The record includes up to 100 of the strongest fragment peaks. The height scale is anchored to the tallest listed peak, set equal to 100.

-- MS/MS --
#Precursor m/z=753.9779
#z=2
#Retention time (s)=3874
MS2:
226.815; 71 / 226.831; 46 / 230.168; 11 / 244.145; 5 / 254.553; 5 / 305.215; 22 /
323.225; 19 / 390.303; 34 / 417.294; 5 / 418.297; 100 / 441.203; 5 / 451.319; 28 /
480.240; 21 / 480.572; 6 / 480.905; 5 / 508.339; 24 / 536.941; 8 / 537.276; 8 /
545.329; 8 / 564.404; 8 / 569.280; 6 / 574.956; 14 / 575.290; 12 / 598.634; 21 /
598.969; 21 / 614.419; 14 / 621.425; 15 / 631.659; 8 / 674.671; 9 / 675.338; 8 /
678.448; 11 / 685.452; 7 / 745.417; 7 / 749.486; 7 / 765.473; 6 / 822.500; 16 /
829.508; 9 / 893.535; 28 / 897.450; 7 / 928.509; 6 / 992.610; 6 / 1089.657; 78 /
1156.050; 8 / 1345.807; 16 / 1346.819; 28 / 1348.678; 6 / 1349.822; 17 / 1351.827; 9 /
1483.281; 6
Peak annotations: 451.32 -> y1; 564.40 -> y2; 621.43 -> y3; 678.45 -> y4; 765.47 -> y5; 822.50 -> y6; 893.54 -> y7; 992.61 -> y8; 1089.66 -> y9; 545.33 -> y9++; 418.30 -> b1; 614.42 -> b3; 685.45 -> b4; 829.51 -> b6; 390.30 -> a1; 305.22 -> tag ion
Top candidate: (tmtpro)-LPVAGSGGLK(tmtpro) [99%]
PTMs: a TMTpro tag on the N-terminus and a TMTpro tag on K10
Calculated mass: 1505.9427 Da
Precursor mass error: -0.9 ppm
Intensity explained: 46%
Stretches of unproven order: none

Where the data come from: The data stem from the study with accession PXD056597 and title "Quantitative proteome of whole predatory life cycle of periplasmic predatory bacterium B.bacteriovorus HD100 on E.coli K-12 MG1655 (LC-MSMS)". Sample: Bdellovibrio bacteriovorus HD100. Enzymatic digestion was performed using trypsin. Note that the instrument was Orbitrap Fusion Lumos.